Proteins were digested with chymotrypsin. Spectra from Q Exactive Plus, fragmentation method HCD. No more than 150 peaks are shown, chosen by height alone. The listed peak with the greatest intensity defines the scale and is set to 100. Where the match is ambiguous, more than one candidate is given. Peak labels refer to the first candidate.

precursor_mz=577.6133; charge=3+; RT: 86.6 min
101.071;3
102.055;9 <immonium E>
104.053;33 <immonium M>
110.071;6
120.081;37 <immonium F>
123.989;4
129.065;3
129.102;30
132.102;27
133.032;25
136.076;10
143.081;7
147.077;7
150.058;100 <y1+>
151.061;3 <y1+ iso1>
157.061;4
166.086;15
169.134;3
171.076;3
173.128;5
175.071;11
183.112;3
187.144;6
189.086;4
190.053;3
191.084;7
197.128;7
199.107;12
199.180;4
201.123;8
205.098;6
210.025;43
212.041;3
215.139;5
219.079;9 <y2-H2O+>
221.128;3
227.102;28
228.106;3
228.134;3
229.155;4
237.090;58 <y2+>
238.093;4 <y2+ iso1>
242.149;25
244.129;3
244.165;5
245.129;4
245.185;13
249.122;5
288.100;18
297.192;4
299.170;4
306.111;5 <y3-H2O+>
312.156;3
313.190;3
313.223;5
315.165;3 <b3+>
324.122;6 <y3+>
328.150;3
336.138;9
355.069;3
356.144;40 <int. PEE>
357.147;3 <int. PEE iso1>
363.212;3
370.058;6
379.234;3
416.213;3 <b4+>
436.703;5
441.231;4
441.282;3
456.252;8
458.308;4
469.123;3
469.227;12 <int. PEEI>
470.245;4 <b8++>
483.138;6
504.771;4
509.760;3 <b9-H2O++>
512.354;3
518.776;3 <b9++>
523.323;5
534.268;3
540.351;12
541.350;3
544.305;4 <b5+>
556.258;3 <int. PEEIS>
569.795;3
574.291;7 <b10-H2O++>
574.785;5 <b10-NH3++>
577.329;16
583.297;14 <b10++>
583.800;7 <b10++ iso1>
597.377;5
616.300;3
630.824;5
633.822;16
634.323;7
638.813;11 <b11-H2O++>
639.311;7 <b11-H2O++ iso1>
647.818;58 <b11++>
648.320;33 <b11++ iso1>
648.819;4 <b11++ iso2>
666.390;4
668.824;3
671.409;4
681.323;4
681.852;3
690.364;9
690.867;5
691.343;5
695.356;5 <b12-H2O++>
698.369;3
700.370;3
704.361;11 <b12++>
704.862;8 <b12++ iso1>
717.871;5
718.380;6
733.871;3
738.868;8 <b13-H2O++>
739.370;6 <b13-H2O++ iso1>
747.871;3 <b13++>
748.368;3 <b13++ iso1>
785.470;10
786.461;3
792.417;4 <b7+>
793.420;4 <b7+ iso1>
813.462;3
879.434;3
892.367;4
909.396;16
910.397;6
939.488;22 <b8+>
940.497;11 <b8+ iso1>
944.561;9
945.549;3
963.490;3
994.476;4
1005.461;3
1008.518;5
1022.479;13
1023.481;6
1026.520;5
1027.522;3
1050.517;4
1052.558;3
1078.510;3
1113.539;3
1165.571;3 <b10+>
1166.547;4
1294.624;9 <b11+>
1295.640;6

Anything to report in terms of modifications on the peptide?
No.

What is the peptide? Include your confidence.
KGETKTFFPEEISSM (99%)